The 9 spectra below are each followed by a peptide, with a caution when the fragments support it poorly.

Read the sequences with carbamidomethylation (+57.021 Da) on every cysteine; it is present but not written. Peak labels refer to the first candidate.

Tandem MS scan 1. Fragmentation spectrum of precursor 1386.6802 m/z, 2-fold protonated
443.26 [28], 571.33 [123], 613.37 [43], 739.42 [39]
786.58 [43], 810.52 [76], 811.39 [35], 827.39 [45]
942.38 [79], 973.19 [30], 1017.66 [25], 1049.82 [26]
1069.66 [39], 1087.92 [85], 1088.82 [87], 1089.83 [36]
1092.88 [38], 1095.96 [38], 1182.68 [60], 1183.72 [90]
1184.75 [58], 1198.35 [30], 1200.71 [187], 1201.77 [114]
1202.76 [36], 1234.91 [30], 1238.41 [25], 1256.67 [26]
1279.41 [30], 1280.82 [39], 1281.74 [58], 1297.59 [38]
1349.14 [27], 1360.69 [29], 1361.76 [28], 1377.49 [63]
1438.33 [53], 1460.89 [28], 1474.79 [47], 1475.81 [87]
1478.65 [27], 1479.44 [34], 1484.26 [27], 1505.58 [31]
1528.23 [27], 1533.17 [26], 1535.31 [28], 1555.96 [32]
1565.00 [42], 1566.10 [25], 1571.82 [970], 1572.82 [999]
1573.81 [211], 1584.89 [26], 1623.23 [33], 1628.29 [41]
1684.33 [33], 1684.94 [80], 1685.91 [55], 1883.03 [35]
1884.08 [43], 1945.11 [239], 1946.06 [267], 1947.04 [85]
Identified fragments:
y17: 1571.82
y17(2+): 786.58
y18: 1684.94
y20: 1945.11
y20(2+): 973.19
y23(2+): 1092.88
y25(2+): 1238.41
b8: 827.39
b10: 1087.92
b11: 1200.71
b12: 1297.59
y15-NH3: 1360.69
b4-NH3: 443.26
b5-NH3: 571.33
b7-NH3: 739.42
b11-H2O: 1182.68
y13 or b11-NH3: 1183.72
b11 iso1: 1201.77
y15-NH3 iso1: 1361.76
y17 iso1: 1572.82
y20 iso1: 1946.06
ID: QPAYQPAAPYLPPPPGGPGSYGAGYAAR picked at isotope +1, high
Matched intensity: 65%; Bond coverage: 6 of 27

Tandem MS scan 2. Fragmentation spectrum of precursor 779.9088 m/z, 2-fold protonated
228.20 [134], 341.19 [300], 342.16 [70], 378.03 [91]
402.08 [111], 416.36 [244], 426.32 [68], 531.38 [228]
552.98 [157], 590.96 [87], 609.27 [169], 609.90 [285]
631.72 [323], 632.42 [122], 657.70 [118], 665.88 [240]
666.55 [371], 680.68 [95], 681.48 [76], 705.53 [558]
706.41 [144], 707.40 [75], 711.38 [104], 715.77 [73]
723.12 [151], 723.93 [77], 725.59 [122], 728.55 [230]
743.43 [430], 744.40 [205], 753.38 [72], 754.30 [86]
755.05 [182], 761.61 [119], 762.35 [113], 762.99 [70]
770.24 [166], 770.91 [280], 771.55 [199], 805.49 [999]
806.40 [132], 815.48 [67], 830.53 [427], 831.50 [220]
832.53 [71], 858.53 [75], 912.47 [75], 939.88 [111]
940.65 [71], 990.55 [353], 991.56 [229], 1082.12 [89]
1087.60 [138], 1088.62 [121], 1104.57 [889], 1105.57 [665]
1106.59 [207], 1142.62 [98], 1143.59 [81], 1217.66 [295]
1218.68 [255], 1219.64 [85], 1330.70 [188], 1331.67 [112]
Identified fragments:
y3: 416.36
y4: 531.38
y6: 743.43
y7: 830.53
y8: 990.55
y9: 1104.57
y9(2+): 552.98
y10: 1217.66
y10(2+): 609.27
y11: 1330.70
y11(2+): 665.88
y12(2+): 723.12
b2: 228.20
b3: 341.19
b6: 728.55
b7: 815.48
b8: 912.47
b10: 1142.62
b6-NH3: 711.38
a4: 426.32
y6 iso1: 744.40
y7 iso1: 831.50
y8 iso1: 991.56
y9 iso1: 1105.57
b10 iso1: 1143.59
y10 iso1: 1218.68
y11 iso1: 1331.67
ID: LNIINCSPDDIKR picked at isotope +1, very high
Matched intensity: 52%; Bond coverage: 10 of 12

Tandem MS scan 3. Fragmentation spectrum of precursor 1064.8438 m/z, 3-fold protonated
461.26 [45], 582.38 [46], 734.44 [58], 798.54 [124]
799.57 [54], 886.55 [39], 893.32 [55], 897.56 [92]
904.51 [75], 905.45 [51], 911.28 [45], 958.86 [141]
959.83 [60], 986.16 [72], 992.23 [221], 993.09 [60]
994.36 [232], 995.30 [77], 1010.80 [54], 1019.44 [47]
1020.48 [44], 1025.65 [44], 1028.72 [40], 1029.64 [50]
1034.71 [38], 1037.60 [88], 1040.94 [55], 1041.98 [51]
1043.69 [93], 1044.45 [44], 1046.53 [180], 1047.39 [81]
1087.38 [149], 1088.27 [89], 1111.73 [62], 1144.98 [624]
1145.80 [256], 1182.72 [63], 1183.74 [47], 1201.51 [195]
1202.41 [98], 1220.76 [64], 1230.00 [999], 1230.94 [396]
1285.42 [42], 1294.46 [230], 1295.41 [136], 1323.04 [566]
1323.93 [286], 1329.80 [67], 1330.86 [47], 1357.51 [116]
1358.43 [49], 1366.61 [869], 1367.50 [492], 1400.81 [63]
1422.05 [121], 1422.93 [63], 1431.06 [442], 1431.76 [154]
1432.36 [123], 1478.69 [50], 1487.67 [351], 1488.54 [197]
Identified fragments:
y5: 582.38
y7: 798.54
y8: 897.56
y10: 1111.73
y11: 1182.72
y12: 1329.80
y13: 1400.81
y18(2+): 958.86
y19(2+): 994.36
y20(2+): 1087.38
y21(2+): 1144.98
y22(2+): 1201.51
y23(2+): 1230.00
y24(2+): 1294.46
y25(2+): 1323.04
y26(2+): 1366.61
y27(2+): 1431.06
y28(2+): 1487.67
b4: 461.26
b7: 734.44
b9: 904.51
b10: 1019.44
b14: 1478.69
y7 iso1: 799.57
b9 iso1: 905.45
y11 iso1: 1183.74
y12 iso1: 1330.86
ID: AM(ox)IESGEGLDWAMAEALAFATLVSEGNHVR picked at isotope +1, high; alternatively AM(ox)IESGEGLDWAMAEALAFATLVSEGN(deam)HVR, very low
Matched intensity: 58%; Bond coverage: 19 of 29

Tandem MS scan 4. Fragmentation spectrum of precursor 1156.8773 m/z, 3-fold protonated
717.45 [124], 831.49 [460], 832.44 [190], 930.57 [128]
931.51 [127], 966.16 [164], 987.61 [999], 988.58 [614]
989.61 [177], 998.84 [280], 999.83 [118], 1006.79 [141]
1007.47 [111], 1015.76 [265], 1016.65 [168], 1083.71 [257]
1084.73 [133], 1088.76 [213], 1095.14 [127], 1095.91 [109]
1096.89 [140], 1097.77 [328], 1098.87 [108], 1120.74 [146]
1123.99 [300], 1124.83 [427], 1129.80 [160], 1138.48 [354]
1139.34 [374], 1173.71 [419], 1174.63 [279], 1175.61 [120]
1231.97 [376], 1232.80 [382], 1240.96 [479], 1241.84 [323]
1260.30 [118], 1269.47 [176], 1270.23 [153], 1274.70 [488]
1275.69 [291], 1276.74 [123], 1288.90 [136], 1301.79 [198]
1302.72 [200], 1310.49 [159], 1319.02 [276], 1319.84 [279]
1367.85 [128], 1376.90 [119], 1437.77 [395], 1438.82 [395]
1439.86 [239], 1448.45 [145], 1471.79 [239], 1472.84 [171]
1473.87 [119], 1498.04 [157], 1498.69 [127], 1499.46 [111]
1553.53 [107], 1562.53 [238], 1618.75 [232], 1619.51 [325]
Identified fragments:
y7: 717.45
y8: 831.49
y9: 930.57
y10: 987.61
y11: 1173.71
y12: 1274.70
y13: 1437.77
y21(2+): 1083.71
y27(2+): 1367.85
b14: 1471.79
b19(2+): 966.16
b20(2+): 1015.76
b23(2+): 1240.96
b24(2+): 1269.47
b25(2+): 1319.02
b28(2+): 1498.04
b20-H2O(2+): 1006.79
b24-H2O(2+): 1260.30
y19(2+) or y29(3+): 998.84
b12 or y25-H2O(2+): 1301.79
y8 iso1: 832.44
y10 iso1: 988.58
y12 iso1: 1275.69
b14 iso1: 1472.84
ID: FVQVVCGGMHSVGLTADGDVYTWGVNDEGALGR picked at isotope +2, moderate; alternatively FVQ(deam)VVCGGMHSVGLTADGDVYTWGVNDEGALGR picked at isotope +1, very low

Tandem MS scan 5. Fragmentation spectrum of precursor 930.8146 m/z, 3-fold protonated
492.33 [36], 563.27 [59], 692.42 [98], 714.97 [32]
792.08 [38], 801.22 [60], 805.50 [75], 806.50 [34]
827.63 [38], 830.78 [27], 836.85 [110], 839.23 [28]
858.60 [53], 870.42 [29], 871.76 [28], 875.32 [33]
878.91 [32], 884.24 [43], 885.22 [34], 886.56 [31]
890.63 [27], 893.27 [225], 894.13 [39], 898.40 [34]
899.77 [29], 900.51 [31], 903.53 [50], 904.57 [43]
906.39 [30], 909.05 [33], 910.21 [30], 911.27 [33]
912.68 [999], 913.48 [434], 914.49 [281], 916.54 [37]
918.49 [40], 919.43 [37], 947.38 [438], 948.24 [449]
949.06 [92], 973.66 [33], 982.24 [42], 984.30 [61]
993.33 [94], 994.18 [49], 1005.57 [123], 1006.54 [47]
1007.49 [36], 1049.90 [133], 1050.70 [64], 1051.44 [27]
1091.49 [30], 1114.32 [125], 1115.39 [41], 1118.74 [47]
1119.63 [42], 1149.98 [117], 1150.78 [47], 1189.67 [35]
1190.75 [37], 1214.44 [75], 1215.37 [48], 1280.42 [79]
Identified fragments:
y4: 492.33
y5: 563.27
y6: 692.42
y7: 805.50
y9: 1005.57
y10: 1118.74
y11: 1189.67
y17(2+): 909.05
b8: 858.60
b9: 973.66
b13(2+): 714.97
b16(2+): 836.85
b17(2+): 893.27
b19(2+): 993.33
b20(2+): 1049.90
b21(2+): 1114.32
b22(2+): 1149.98
y8-H2O: 916.54
y7 iso1: 806.50
y9 iso1: 1006.54
ID: KALDSETLDKDVLTAALAELEAEMGR picked at isotope +1, high
Matched intensity: 27%; Bond coverage: 10 of 25

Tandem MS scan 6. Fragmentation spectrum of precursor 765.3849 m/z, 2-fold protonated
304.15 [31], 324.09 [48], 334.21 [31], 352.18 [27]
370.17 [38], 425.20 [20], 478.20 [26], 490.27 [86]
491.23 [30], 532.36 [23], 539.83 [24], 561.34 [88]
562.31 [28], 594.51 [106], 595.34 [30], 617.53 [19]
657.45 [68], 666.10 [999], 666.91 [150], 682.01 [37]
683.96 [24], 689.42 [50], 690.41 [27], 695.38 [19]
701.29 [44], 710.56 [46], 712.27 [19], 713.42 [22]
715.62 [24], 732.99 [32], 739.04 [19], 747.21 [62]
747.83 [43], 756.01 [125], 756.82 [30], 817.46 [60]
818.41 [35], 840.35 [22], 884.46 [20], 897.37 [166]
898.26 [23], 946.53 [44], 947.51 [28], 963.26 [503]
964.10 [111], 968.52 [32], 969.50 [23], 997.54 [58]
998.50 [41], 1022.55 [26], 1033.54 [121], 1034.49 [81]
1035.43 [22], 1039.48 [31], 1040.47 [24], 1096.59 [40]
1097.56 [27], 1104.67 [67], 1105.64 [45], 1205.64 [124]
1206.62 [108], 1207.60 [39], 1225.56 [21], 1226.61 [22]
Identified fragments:
y6: 561.34
y10: 1096.59
y12(2+): 666.10
b5: 532.36
b6: 695.38
b8: 968.52
y9-H2O(2+): 490.27
precursor-H2O(2+): 756.01
y6 iso1: 562.31
b8 iso1: 969.50
y10 iso1: 1097.56
ID: VVPHVYCIGDANGK picked at isotope +1, very high
Matched intensity: 33%; Bond coverage: 5 of 13

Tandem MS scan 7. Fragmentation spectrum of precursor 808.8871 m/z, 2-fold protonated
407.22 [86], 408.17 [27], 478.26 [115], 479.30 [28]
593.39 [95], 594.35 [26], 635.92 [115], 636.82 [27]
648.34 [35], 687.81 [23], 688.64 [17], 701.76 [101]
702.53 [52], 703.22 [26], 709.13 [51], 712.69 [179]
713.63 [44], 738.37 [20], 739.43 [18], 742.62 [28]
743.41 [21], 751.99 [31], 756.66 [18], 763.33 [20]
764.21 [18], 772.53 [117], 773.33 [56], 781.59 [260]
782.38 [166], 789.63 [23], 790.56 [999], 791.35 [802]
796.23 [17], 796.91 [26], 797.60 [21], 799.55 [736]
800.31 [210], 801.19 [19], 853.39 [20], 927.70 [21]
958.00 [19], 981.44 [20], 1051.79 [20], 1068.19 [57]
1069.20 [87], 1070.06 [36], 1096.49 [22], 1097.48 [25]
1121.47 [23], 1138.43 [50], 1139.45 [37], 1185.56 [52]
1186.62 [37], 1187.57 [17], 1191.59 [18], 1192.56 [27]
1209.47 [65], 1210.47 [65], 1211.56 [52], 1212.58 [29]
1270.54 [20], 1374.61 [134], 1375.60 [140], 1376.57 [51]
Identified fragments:
y3: 407.22
y4: 478.26
y8: 981.44
y9: 1096.49
y11: 1374.61
y11(2+): 687.81
y12(2+): 751.99
b6: 763.33
b9: 1138.43
b10: 1209.47
b9-NH3: 1121.47
b10-H2O: 1191.59
b10-NH3: 1192.56
precursor-H2O(2+): 799.55
y3 iso1: 408.17
y4 iso1: 479.30
b9 iso1: 1139.45
y11 iso1: 1375.60
ID: LQYDDQDFIAPYK picked at isotope +1, very high
Matched intensity: 28%; Bond coverage: 7 of 12

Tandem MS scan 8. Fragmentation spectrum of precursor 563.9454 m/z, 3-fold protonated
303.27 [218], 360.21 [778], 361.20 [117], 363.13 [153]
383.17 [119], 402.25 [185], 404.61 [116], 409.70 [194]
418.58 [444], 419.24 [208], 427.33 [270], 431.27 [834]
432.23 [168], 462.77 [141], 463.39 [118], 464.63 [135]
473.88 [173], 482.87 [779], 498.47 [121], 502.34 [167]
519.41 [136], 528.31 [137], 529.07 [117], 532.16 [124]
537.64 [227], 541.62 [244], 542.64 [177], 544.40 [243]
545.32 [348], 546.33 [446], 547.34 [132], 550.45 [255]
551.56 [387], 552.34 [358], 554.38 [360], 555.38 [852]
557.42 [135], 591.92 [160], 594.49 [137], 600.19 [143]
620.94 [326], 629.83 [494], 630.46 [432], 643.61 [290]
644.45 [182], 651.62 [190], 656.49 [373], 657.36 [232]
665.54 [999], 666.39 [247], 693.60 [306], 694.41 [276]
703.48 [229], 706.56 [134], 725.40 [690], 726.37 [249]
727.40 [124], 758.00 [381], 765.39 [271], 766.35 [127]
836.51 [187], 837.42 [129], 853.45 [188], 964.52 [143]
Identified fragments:
y2: 303.27
y3: 360.21
y4: 431.27
y6: 725.40
y7: 853.45
y7(2+): 427.33
y8(2+): 462.77
y9(2+): 498.47
b8: 765.39
b8(2+): 383.17
b9: 836.51
b9(2+): 418.58
b10: 964.52
b10(2+): 482.87
b12(2+): 629.83
b13(2+): 665.54
b15(2+): 758.00
b10-H2O(2+): 473.88
b12-H2O(2+): 620.94
b13-H2O(2+): 656.49
y3 iso1: 361.20
y4 iso1: 432.23
y6 iso1: 726.37
b8 iso1: 766.35
b9 iso1: 837.42
ID: EHLGGSLAAQYMAGQR picked at isotope +1, very high
Matched intensity: 49%; Bond coverage: 8 of 15

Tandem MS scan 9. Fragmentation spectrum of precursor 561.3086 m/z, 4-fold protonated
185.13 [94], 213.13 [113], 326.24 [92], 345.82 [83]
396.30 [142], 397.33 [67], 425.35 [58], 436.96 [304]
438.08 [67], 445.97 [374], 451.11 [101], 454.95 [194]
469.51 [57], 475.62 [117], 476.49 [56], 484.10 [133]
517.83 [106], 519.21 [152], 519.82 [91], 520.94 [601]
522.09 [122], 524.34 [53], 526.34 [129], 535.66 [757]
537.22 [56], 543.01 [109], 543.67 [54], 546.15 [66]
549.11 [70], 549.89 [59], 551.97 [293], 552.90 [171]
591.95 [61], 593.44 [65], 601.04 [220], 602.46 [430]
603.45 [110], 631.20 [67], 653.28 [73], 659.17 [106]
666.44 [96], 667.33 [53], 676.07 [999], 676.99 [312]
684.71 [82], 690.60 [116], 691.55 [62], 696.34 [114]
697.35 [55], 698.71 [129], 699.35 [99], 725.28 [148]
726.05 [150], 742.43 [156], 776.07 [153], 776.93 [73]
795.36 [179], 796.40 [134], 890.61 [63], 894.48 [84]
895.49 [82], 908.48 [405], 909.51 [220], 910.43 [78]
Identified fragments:
y11(2+): 520.94
y12(2+): 602.46
y13(2+): 676.07
y14(2+): 725.28
y14(3+): 484.10
y15(2+): 776.07
y15(3+): 517.83
y19(3+): 659.17
b6: 690.60
b6(2+): 345.82
b8: 890.61
b8(2+): 445.97
b10(2+): 601.04
y12-H2O(2+): 593.44
y13(3+) or y5-H2O: 451.11
b6 iso1: 691.55
ID: KHPITLTVFYPSSDGKPPGAK picked at isotope +2, very high
Matched intensity: 37%; Bond coverage: 6 of 20

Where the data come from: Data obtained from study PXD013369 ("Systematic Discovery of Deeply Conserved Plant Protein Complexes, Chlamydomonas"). Taxon: Chlamydomonas reinhardtii. The protein sample was treated with trypsin for digestion. Fragment m/z values are accurate only to about 0.5.